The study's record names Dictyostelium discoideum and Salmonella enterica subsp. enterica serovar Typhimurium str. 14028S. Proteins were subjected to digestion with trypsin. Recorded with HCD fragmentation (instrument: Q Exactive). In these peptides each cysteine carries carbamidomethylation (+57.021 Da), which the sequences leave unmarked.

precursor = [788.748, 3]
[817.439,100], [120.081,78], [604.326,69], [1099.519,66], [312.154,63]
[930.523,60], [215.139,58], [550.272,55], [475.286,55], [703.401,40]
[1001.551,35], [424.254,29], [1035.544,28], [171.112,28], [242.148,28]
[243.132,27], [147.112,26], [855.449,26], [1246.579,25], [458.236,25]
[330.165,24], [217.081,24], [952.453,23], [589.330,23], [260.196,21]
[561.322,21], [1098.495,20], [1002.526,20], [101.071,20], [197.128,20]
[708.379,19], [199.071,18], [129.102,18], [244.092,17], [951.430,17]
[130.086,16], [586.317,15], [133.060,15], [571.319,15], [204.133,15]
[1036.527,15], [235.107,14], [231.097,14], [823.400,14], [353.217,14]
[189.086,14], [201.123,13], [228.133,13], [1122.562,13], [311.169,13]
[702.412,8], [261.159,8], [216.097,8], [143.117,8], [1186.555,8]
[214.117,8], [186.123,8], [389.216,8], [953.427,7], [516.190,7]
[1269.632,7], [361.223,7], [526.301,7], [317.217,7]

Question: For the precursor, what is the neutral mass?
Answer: 2363.222 Da, i.e. (m/z − 1.00728) × 3.

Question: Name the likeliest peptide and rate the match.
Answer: IGAFSILTETSDQALNVESQLK - 0.99

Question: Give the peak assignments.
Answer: [(101.071, "imm(Q)"), (120.081, "imm(F)"), (129.102, "y1-H2O"), (130.086, "y1-NH3"), (143.117, "a2"), (147.112, "y1"), (171.112, "b2"), (186.123, "int. NV-CO"), (189.086, "int. TS"), (197.128, "int. LT-H2O"), (199.071, "int. ES-H2O"), (201.123, "int. SI"), (214.117, "int. NV"), (215.139, "int. LT"), (216.097, "int. SQ"), (217.081, "int. ES"), (228.133, "int. LN"), (231.097, "int. TE"), (235.107, "int. FS"), (242.148, "b3"), (244.092, "int. DQ"), (260.196, "y2"), (361.223, "a4"), (389.216, "b4"), (458.236, "b5-H2O"), (475.286, "y4"), (571.319, "b6-H2O"), (586.317, "y5-H2O"), (589.330, "b6"), (604.326, "y5"), (702.412, "b7"), (703.401, "y6"), (817.439, "y7"), (823.400, "y15-NH3++"), (930.523, "y8"), (1001.551, "y9")]